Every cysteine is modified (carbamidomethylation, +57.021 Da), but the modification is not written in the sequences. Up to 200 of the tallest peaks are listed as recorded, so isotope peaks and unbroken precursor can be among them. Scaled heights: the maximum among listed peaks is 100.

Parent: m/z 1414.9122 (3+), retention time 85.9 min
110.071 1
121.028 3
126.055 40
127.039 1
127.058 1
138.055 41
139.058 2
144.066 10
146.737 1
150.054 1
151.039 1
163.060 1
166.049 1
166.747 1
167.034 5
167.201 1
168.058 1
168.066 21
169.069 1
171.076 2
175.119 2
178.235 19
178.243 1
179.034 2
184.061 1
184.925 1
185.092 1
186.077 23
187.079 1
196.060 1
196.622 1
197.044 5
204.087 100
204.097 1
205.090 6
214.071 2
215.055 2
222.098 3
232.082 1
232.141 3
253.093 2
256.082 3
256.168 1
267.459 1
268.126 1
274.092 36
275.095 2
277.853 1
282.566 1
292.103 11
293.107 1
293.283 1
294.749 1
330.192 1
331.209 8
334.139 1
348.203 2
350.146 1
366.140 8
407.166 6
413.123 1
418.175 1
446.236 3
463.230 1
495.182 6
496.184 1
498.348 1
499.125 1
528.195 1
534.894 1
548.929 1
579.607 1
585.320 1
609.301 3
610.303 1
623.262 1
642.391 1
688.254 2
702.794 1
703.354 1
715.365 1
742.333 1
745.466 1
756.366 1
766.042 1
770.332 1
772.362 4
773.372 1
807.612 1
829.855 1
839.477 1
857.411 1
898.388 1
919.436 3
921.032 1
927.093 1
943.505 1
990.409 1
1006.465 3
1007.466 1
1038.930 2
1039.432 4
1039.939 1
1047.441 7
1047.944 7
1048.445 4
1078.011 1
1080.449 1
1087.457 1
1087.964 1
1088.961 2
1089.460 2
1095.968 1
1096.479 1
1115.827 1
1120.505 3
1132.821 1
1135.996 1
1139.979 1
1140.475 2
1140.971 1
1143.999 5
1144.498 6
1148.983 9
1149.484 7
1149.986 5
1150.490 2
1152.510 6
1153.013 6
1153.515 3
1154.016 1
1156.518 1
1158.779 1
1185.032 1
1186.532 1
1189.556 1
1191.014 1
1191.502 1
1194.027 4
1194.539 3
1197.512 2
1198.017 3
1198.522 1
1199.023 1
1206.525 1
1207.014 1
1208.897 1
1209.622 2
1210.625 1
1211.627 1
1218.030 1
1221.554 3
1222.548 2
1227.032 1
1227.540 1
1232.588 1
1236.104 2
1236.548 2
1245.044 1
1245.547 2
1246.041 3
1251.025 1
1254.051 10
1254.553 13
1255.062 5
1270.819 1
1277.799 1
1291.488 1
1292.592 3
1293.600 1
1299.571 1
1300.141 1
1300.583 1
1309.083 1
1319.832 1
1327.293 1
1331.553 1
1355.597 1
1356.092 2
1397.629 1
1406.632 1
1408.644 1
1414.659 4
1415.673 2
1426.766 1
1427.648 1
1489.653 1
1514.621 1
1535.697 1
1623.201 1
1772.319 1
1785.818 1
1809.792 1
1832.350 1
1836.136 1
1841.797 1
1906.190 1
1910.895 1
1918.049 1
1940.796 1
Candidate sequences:
- LPHDCFQNATNSFYYDVGR, glycosylated (about 1939 Da of glycan, composition uncertain)	probable
Observed mass: 4241.715 Da
Peak annotations: 175.119 (y1); 232.141 (y2); 331.209 (y3); 446.236 (y4); 609.301 (y5); 772.362 (y6); 919.436 (y7); 1006.465 (y8); 1120.505 (y9); 1221.554 (y10); 1292.592 (y11); 1406.632 (y12); 1047.441 (y17²⁺); 1095.968 (y18²⁺); 348.203 (b3); 463.230 (b4); 623.262 (b5); 770.332 (b6); 1038.930 (y17-NH3²⁺); 1087.457 (y18-NH3²⁺); 330.192 (b3-H2O); 742.333 (a6); 138.055 (ox HexNAc fragment); 144.066 (ox HexNAc fragment); 168.066 (ox HexNAc-2H2O); 186.077 (ox HexNAc-H2O); 204.087 (ox HexNAc); 274.092 (ox NeuAc-H2O); 292.103 (ox NeuAc); 366.140 (ox HexHexNAc); 528.195 (ox Hex2HexNAc); 1152.510 (Y0²⁺); 1254.051 (Y1²⁺); 1355.597 (Y2²⁺); 253.093 (int HD); 350.146 (int PHD); 413.123 (int HDC); 110.071 (immonium H); 139.058 (ox HexNAc fragment 13C); 169.069 (ox HexNAc-2H2O 13C); 187.079 (ox HexNAc-H2O 13C); 205.090 (ox HexNAc 13C); 275.095 (ox NeuAc-H2O 13C); 293.107 (ox NeuAc 13C); 610.303 (y5 13C); 773.372 (y6 13C); 1007.466 (y8 13C); 1039.432 (y17-NH3²⁺ 13C); 1039.939 (y17-NH3²⁺ 13C2); 1047.944 (y17²⁺ 13C); 1048.445 (y17²⁺ 13C2); 1087.964 (y18-NH3²⁺ 13C); 1096.479 (y18²⁺ 13C); 1153.013 (Y0²⁺ 13C); 1153.515 (Y0²⁺ 13C2); 1154.016 (Y0²⁺ 13C3); 1222.548 (y10 13C); 1254.553 (Y1²⁺ 13C); 1255.062 (Y1²⁺ 13C2); 1293.600 (y11 13C); 1356.092 (Y2²⁺ 13C)

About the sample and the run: Organism: Homo sapiens. Experimental condition: material: nucleus pulposus; treatment: ex vivo explant culture with heavy arginine and lysine in hypoxia (1% oxygen); time: 7 days; medium: arginine- and lysine-free alpha-MEM with 10% dialysed FBS, Arg6 and Lys4. The peptides result from digestion with trypsin. The mass spectrometer used was Orbitrap Fusion Lumos, with HCD as the fragmentation method.